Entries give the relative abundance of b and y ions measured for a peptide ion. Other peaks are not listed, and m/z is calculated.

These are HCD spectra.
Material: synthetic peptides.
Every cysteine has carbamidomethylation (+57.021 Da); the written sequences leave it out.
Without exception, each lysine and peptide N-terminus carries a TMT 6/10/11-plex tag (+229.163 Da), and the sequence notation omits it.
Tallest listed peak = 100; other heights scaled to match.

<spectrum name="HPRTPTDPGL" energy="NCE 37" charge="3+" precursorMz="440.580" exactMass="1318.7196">
<MZ>132.10 184.12 189.12 286.18 310.70 361.22 367.23 460.27 517.78 566.31 594.82</MZ>
<intensity>15 1 3 9 3 3 15 5 100 5 11</intensity>
<annotation>"y1" "b1++" "y2" "y3" "b3++" "b4++" "b1" "b6++" "b7++" "b8++" "b9++"</annotation>
</spectrum>

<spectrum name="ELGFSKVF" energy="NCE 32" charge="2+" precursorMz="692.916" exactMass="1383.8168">
<MZ>166.09 359.21 472.30 529.32 560.84 610.38 622.41 676.39 709.44 763.42 856.51 913.53 1026.62</MZ>
<intensity>2 57 34 21 69 100 11 21 30 13 15 53 51</intensity>
<annotation>"y1" "b1" "b2" "b3" "b6++" "b7++" "y3" "b4" "y4" "b5" "y5" "y6" "y7"</annotation>
</spectrum>

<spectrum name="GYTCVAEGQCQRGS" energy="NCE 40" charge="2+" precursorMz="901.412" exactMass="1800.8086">
<MZ>287.19 319.17 447.23 450.26 551.30 607.26 711.33 735.32 792.34 810.40 820.38 881.44 921.38 992.42 1010.48 1067.50 1091.49 1195.56 1251.52 1352.57</MZ>
<intensity>74 14 18 61 38 12 100 7 89 73 12 63 17 35 39 18 14 13 18 13</intensity>
<annotation>"b1" "y3" "y4" "b2" "b3" "y5" "b4" "y6" "y7" "b5" "b12++" "b6" "y8" "y9" "b7" "b8" "y10" "b9" "y11" "y12"</annotation>
</spectrum>

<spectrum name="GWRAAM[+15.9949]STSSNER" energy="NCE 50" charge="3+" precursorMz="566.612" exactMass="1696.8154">
<MZ>175.12 287.19 304.16 315.19 350.71 386.23 418.20 473.27 505.24 592.27 597.30 693.32 780.35</MZ>
<intensity>100 29 10 31 5 8 9 33 17 36 2 30 21</intensity>
<annotation>"y1" "b1" "y2" "b3++" "b4++" "b5++" "y3" "b2" "y4" "y5" "b9++" "y6" "y7"</annotation>
</spectrum>

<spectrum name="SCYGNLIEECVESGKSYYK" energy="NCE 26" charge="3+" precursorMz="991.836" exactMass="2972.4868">
<MZ>376.28 539.34 602.36 640.30 645.88 702.40 710.40 789.43 811.36 839.95 904.47 924.44 968.99 1025.53 1037.53 1082.07 1093.04 1136.55 1166.57 1167.61 1203.71 1218.08 1249.14 1295.61 1299.62 1329.15 1683.76</MZ>
<intensity>43 29 14 29 100 29 43 43 43 57 71 57 71 29 71 43 100 43 43 57 14 43 43 43 71 29 29</intensity>
<annotation>"y1" "y2" "y6++" "b3" "y7++" "y3" "y8++" "y4" "b5" "y10++" "y11++" "b6" "y12++" "y13++" "b7" "y14++" "b15++" "b16++" "b8" "y16++" "y6" "b17++" "y17++" "b9" "b18++" "y18++" "b12"</annotation>
</spectrum>

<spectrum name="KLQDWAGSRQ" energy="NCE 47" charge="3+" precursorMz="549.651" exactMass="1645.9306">
<MZ>147.08 294.22 303.18 350.76 390.21 414.79 447.23 472.30 518.27 565.34 600.86 629.37 672.89 704.35 819.37 943.60 947.43 1060.52</MZ>
<intensity>12 19 4 10 11 13 6 100 12 11 8 6 3 31 6 5 2 2</intensity>
<annotation>"y1" "b1++" "y2" "b2++" "y3" "b3++" "y4" "b4++" "y5" "b5++" "b6++" "b7++" "b8++" "y6" "y7" "b4" "y8" "y9"</annotation>
</spectrum>

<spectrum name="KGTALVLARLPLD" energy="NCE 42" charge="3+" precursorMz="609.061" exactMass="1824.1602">
<MZ>134.04 247.13 294.22 322.73 344.18 373.25 408.77 465.31 514.85 571.39 587.43 606.91 613.37 644.45 684.40 684.96 745.50 797.49 816.53 896.56 929.62 1009.64 1028.69 1080.68 1181.73 1238.75</MZ>
<intensity>1 9 4 6 32 34 56 93 100 54 4 32 4 2 11 4 4 21 7 16 9 7 6 7 3 10</intensity>
<annotation>"y1" "y2" "b1++" "b2++" "y3" "b3++" "b4++" "b5++" "b6++" "b7++" "b1" "b8++" "y5" "b2" "y6" "b9++" "b3" "y7" "b4" "y8" "b5" "y9" "b6" "y10" "y11" "y12"</annotation>
</spectrum>

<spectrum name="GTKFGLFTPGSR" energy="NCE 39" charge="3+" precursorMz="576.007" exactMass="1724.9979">
<MZ>175.12 208.62 259.14 262.15 287.19 319.17 373.25 388.24 416.23 446.79 475.30 517.27 531.84 605.37 655.90 664.34 669.89 720.41 732.93 776.45 777.43 834.45 981.52</MZ>
<intensity>78 3 10 5 10 5 20 9 57 20 55 19 100 99 87 24 12 15 15 35 35 23 12</intensity>
<annotation>"y1" "y4++" "y5++" "y2" "b1" "y3" "b3++" "b2" "y4" "b4++" "b5++" "y5" "b6++" "b7++" "b8++" "y6" "y10++" "y11++" "b10++" "b11++" "y7" "y8" "y9"</annotation>
</spectrum>

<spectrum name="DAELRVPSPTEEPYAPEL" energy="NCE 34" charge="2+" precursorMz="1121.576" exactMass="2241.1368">
<MZ>132.10 261.14 345.20 358.20 416.23 429.23 545.28 648.36 658.36 689.35 712.88 777.40 814.46 825.93 907.46 913.53 942.98 991.51 1056.03 1097.62 1295.72 1424.76 1553.80 1697.87 1813.92 1884.95 1897.95</MZ>
<intensity>2 7 32 100 8 18 23 7 7 7 40 73 18 63 61 7 36 2 7 6 3 9 15 2 4 3 1</intensity>
<annotation>"y1" "y2" "b1" "y3" "b2" "y4" "b3" "b10++" "b4" "y6" "b11++" "b12++" "b5" "b13++" "b14++" "b6" "b15++" "b16++" "b17++" "b8" "b10" "b11" "b12" "y15" "b14" "b15" "y17"</annotation>
</spectrum>

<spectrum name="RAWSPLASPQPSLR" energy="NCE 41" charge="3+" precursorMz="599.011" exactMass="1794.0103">
<MZ>175.12 193.64 229.16 236.65 288.20 322.20 349.20 365.71 375.24 386.27 414.24 470.78 472.29 506.30 549.82 600.35 643.39 662.37 697.40 730.42 754.41 784.43 827.47 855.47 940.56 968.55 1011.59 1065.61 1098.63 1152.64 1338.72 1409.75</MZ>
<intensity>51 13 10 3 7 9 5 29 8 11 43 62 100 37 32 16 7 10 90 15 6 46 5 57 14 16 8 15 7 3 1 2</intensity>
<annotation>"y1" "b1++" "b2++" "y4++" "y2" "b3++" "y6++" "b4++" "y3" "b1" "b5++" "b6++" "y4" "b7++" "b8++" "y5" "b3" "b10++" "y6" "b4" "b12++" "y7" "b5" "y8" "b6" "y9" "b7" "y10" "b8" "y11" "y12" "y13"</annotation>
</spectrum>

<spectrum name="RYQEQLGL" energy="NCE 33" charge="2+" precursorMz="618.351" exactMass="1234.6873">
<MZ>132.10 189.12 302.21 386.27 403.72 430.27 467.75 524.29 549.33 552.80 677.39 806.44 934.49 1047.58 1104.60</MZ>
<intensity>10 24 9 7 37 2 100 59 4 52 4 10 14 4 2</intensity>
<annotation>"y1" "y2" "y3" "b1" "b4++" "y4" "b5++" "b6++" "b2" "b7++" "b3" "b4" "b5" "b6" "b7"</annotation>
</spectrum>

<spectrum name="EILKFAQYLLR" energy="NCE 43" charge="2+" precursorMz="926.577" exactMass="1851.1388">
<MZ>175.12 288.20 359.21 401.29 472.30 545.36 564.35 580.88 585.38 644.91 690.93 692.41 726.44 747.47 763.45 782.98 910.51 942.64 1089.71 1160.74 1267.77 1288.80 1380.86 1451.87 1493.94</MZ>
<intensity>54 9 100 6 58 15 9 24 40 42 2 6 10 3 11 3 12 15 8 5 10 6 9 1 7</intensity>
<annotation>"y1" "y2" "b1" "y3" "b2" "b5++" "y4" "b6++" "b3" "b7++" "y9++" "y5" "b8++" "y10++" "y6" "b9++" "y7" "b4" "b5" "b6" "y8" "b7" "y9" "b8" "y10"</annotation>
</spectrum>

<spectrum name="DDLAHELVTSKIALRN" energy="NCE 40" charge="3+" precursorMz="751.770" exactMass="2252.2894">
<MZ>133.06 289.16 345.20 391.21 402.25 455.73 460.22 473.28 512.27 561.80 566.36 573.31 586.37 615.89 644.35 672.43 736.95 781.40 805.48 834.47 841.00 897.54 910.45 943.62 1023.53 1122.60 1131.70 1230.77 1343.86</MZ>
<intensity>5 4 38 56 4 68 85 6 22 7 7 41 7 6 100 5 5 16 10 4 5 3 12 3 6 5 13 6 6</intensity>
<annotation>"y1" "y2" "b1" "b5++" "y3" "b6++" "b2" "y4" "b7++" "b8++" "y8++" "b3" "y5" "y9++" "b4" "y10++" "y11++" "b5" "y12++" "b11++" "y13++" "y14++" "b6" "y6" "b7" "b8" "y8" "y9" "y10"</annotation>
</spectrum>